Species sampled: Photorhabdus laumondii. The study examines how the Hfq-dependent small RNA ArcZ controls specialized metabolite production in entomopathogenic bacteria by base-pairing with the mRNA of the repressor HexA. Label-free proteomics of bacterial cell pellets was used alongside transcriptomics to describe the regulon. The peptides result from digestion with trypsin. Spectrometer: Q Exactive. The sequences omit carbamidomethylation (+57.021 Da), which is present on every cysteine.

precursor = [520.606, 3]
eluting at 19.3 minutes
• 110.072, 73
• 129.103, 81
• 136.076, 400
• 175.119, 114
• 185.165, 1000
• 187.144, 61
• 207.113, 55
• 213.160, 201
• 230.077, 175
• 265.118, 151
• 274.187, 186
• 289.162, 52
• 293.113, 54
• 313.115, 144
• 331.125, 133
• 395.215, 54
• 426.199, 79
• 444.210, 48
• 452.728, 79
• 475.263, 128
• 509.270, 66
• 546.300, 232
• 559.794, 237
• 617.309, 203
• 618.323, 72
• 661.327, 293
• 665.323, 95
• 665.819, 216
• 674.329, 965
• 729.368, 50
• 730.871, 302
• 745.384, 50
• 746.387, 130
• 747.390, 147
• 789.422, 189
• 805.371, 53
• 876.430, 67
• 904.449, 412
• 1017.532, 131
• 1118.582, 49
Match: VINDTIDKDASVNR
Match confidence: almost certain
Explained intensity: 76%; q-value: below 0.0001; Protein: Protein-export membrane protein SecF (secF, A0A6L9JJV5); Taxon: Photorhabdus laumondii; Neutral mass: 1558.796 Da
Ion assignments: 175.119 = y1, 185.165 = a2, 213.160 = b2, 230.077 = internal-ND, 289.162 = y2, 313.115 = internal-NDT-H2O, 331.125 = internal-NDT, 395.215 = y7(2+), 444.210 = y8-NH3(2+), 452.728 = y8(2+), 475.263 = y4, 509.270 = y9(2+), 546.300 = y5, 559.794 = y10(2+), 617.309 = y11(2+), 661.327 = y6, 665.323 = y12-H2O(2+), 665.819 = y12-NH3(2+), 674.329 = y12(2+), 730.871 = y13(2+), 789.422 = y7, 904.449 = y8, 1017.532 = y9, 1118.582 = y10